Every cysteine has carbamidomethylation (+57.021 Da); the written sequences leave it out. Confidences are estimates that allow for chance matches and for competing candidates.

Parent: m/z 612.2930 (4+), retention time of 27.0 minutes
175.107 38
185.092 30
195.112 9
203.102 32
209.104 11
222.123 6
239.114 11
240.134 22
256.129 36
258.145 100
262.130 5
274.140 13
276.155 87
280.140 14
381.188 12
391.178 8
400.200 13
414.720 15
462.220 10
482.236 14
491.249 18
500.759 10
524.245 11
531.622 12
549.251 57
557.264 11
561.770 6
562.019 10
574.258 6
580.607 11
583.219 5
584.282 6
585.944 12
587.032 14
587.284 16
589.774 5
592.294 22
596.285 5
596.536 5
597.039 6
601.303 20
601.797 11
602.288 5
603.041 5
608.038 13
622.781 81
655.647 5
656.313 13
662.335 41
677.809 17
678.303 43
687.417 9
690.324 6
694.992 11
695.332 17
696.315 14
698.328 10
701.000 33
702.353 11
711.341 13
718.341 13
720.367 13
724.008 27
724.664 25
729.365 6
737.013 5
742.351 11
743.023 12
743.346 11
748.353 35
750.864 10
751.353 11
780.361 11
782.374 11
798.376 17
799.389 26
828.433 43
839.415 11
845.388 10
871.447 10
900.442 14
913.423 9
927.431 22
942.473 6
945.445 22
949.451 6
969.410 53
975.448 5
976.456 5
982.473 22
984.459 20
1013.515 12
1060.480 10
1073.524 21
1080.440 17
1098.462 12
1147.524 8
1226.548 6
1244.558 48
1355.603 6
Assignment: TTAAHTQSFKQPSCTHISADEK selected as M+1
Reliability: probable, 90%
Runners-up: n/a
Modifications: only the fixed ones | Theoretical neutral mass: 2444.1390 Da | Bonds covered: 18 of 21 | Source protein: MAX gene-associated protein (MGA, Q8IWI9) | Residues: 2369-2390 | Measured neutral mass: 2445.143 Da (M+1 peak) | Order taken from the database: T6-Q7, E21-K22
Explained peaks: 175.107 [a2]; 185.092 [b2-H2O]; 203.102 [b2]; 209.104 [internal-AH]; 239.114 [internal-HT]; 256.129 [b3-H2O]; 258.145 [y2-H2O]; 274.140 [b3]; 276.155 [y2]; 280.140 [internal-AAH]; 381.188 [internal-TAAH]; 391.178 [y3]; 400.200 [y7²⁺]; 462.220 [y4]; 482.236 [b5]; 549.251 [y5]; 574.258 [y10²⁺]; 592.294 [b11-H2O²⁺]; 601.303 [b11²⁺]; 622.781 [y11²⁺]; 662.335 [y6]; 677.809 [y12-H2O²⁺]; 678.303 [y12-NH3²⁺]; 696.315 [internal-PSCTHI]; 701.000 [y18³⁺]; 711.341 [b7]; 724.008 [b20³⁺]; 724.664 [y19³⁺]; 742.351 [y13-NH3²⁺]; 748.353 [y20³⁺]; 750.864 [y13²⁺]; 780.361 [b8-H2O]; 782.374 [y7-NH3]; 798.376 [b8]; 799.389 [y7]; 900.442 [y8]; 927.431 [b9-H2O]; 945.445 [b9]; 982.473 [y17²⁺]; 1060.480 [y9]; 1073.524 [b10]; 1147.524 [y10]; 1226.548 [y11-H2O]; 1244.558 [y11]; 1355.603 [y12-NH3]

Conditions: The material is from Homo sapiens. Recorded for this sample: strain: U2OS; treatment: hydroxyurea; time: 24 h; extract: His10-SUMO-2 conjugate purification (denaturing). Digestion enzyme: trypsin. Precursor fragmentation: HCD.